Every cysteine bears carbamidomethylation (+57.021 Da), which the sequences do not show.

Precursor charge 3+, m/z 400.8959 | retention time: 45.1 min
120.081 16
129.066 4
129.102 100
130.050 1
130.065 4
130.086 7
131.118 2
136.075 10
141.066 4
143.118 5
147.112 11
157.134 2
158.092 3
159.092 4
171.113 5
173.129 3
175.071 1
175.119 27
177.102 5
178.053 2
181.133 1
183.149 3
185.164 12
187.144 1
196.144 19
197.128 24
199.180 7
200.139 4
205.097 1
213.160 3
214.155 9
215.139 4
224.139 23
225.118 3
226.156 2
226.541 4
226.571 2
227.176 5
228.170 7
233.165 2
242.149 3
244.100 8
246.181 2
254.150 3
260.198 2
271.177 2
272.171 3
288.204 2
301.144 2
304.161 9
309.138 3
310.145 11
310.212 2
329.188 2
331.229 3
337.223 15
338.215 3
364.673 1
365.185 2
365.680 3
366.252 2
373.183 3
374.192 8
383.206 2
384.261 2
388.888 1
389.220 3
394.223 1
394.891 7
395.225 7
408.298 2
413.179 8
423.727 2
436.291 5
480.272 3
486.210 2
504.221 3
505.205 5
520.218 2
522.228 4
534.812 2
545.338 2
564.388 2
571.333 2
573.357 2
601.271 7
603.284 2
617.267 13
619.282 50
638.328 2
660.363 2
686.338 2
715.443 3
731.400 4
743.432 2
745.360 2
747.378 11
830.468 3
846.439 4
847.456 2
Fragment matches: 158.092: y1-17; 159.092: Imm-W; 175.119: y1; 214.155: a2; 224.139: b2-18; 242.149: b2; 304.161: y2; 310.145: y4^2; 337.223: b3-18; 365.185: y5-18^2; 365.680: y5-17^2; 374.192: y5^2; 394.891: precursor-18^3; 395.225: precursor-18^3 iso1; 423.727: y6^2; 436.291: b4-18; 480.272: y7^2; 504.221: y3-18; 505.205: y3-17; 522.228: y3; 564.388: b5-18; 601.271: y4-18; 619.282: y4; 747.378: y5; 846.439: y6
Call: QLIVKPW[Dioxidation]ER
Assignment confidence: strong
Modifications: dioxidation on W7; Mass error: -0.3 ppm; Bond coverage: 7 of 8; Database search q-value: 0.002; Protein's organism: Fervidobacterium pennivorans; Observed mass: 1199.666 Da; Stretches of unproven order: Q1-L2

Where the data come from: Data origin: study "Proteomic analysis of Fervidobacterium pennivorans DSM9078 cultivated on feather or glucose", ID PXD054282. Biological source: Fervidobacterium pennivorans DSM 9078. Experimental condition: strain: DSM 9078; genome: CP003260. The proteins were cleaved with trypsin. Instrument | Orbitrap Exploris 480.